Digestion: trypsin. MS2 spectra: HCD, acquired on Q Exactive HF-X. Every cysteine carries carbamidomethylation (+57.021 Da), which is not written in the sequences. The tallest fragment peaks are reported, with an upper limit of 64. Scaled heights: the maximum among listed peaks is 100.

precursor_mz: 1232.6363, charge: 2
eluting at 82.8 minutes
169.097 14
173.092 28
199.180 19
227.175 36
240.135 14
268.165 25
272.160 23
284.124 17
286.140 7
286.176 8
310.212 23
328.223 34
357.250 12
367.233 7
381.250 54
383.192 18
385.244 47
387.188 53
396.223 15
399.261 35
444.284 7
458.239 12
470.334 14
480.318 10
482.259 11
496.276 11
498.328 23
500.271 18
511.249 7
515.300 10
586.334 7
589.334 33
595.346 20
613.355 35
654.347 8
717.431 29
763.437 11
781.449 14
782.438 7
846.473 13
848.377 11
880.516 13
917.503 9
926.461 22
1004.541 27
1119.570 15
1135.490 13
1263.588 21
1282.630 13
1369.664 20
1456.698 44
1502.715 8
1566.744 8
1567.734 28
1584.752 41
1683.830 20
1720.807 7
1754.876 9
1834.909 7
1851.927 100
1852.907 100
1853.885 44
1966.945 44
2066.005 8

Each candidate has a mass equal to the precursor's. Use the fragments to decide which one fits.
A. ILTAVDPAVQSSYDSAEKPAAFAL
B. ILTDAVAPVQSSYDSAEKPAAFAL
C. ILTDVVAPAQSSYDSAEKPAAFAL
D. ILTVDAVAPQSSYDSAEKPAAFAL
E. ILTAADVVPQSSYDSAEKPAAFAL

The peptide is ILTAVDPAVQSSYDSAEKPAAFAL (A). The b and y ions that match come to 23 for A, 18 for B, 13 for C, 16 for D and 15 for E.

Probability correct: 0.99
Annotation: 1851.927: y18 | 381.250: b4-H2O | 387.188: int. TAVD | 385.244: int. LTAV | 1456.698: y14 | 1966.945: y19 | 1584.752: y15 | 227.175: b2 | 399.261: b4 | 613.355: b6 | 328.223: b3 | 589.334: y6 | 717.431: y7 | 173.092: int. TA | 1567.734: y15-NH3 | 1004.541: y10 | 268.165: int. PAV | 310.212: b3-H2O | 498.328: b5 | 272.160: int. TAV | 926.461: y18²⁺ | 595.346: b6-H2O | 1683.830: y16 | 1369.664: y13 | 199.180: a2 | 383.192: int. AVDP | 284.124: int. DPA | 1119.570: y11 | 396.223: int. PAVQ | 470.334: a5 | 781.449: b8 | 240.135: int. PAA | 169.097: int. PA | 1282.630: y12 | 846.473: y8 | 880.516: b9 | 458.239: int. PAAFA | 763.437: b8-H2O | 480.318: b5-H2O | 917.503: y9 | 1754.876: y17 | 1566.744: y15-H2O | 2066.005: y20 | 286.176: int. LTA | 286.140: int. AVD | 1834.909: y18-NH3